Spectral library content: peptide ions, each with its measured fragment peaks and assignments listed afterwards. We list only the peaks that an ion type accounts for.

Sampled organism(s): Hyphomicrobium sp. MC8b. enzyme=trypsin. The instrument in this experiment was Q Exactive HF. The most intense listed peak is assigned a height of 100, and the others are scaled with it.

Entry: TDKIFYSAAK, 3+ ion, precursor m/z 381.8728
84.081 69 "Imm-K-NH3"
86.097 88 "Imm-L/I"
101.108 2 "Imm-K"
120.081 69 "Imm-F"
129.102 100 "y1-H2O"
130.086 34 "y1-NH3"
131.081 11 "internal-SA-CO"
136.076 98 "Imm-Y"
147.113 51 "y1"
159.077 17 "internal-SA"
189.087 2 "a2"
200.139 8 "y2-H2O"
217.081 2 "b2"
218.149 34 "y2"
230.113 3 "internal-SAA"
233.091 7 "internal-YS-H2O"
244.129 9 "internal-DK"
251.103 4 "internal-YS"
261.159 3 "internal-IF"
283.143 7 "internal-FY-CO"
289.188 13 "y3"
311.139 3 "internal-FY"
327.166 4 "b3-H2O"
345.178 2 "b3"
357.214 2 "internal-DKI"
376.219 27 "y4"
440.249 11 "b4-H2O"
458.262 12 "b4"
539.279 8 "y5"
686.359 6 "y6"
How sure: confident, 99%